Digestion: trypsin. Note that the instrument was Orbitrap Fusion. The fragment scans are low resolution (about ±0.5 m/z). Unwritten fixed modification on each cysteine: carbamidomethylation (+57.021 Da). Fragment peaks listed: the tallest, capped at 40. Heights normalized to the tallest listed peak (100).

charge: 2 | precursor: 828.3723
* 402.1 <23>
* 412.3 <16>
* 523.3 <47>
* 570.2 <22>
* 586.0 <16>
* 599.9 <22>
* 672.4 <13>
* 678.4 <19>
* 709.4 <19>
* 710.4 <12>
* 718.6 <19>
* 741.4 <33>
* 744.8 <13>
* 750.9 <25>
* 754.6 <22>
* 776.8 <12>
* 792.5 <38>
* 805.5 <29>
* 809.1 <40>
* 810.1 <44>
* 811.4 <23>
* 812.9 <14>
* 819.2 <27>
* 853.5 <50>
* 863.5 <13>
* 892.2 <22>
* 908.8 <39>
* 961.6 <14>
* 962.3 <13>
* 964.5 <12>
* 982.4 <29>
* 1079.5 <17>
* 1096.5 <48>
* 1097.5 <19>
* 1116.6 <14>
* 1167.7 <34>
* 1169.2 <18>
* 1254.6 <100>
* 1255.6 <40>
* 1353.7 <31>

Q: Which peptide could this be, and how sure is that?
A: SSQVSANEGSSVSSDSK - high

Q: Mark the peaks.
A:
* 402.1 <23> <b4>
* 412.3 <16> <unassigned>
* 523.3 <47> <y5>
* 570.2 <22> <unassigned>
* 586.0 <16> <unassigned>
* 599.9 <22> <unassigned>
* 672.4 <13> <unassigned>
* 678.4 <19> <unassigned>
* 709.4 <19> <y7>
* 710.4 <12> <unassigned>
* 718.6 <19> <unassigned>
* 741.4 <33> <y15^2>
* 744.8 <13> <unassigned>
* 750.9 <25> <unassigned>
* 754.6 <22> <unassigned>
* 776.8 <12> <unassigned>
* 792.5 <38> <unassigned>
* 805.5 <29> <unassigned>
* 809.1 <40> <unassigned>
* 810.1 <44> <unassigned>
* 811.4 <23> <unassigned>
* 812.9 <14> <unassigned>
* 819.2 <27> <parent-H2O^2>
* 853.5 <50> <y9>
* 863.5 <13> <unassigned>
* 892.2 <22> <unassigned>
* 908.8 <39> <unassigned>
* 961.6 <14> <unassigned>
* 962.3 <13> <unassigned>
* 964.5 <12> <y10-H2O>
* 982.4 <29> <y10>
* 1079.5 <17> <y11-NH3>
* 1096.5 <48> <y11>
* 1097.5 <19> <y11 M+1>
* 1116.6 <14> <b12-NH3>
* 1167.7 <34> <y12>
* 1169.2 <18> <unassigned>
* 1254.6 <100> <y13>
* 1255.6 <40> <y13 M+1>
* 1353.7 <31> <y14>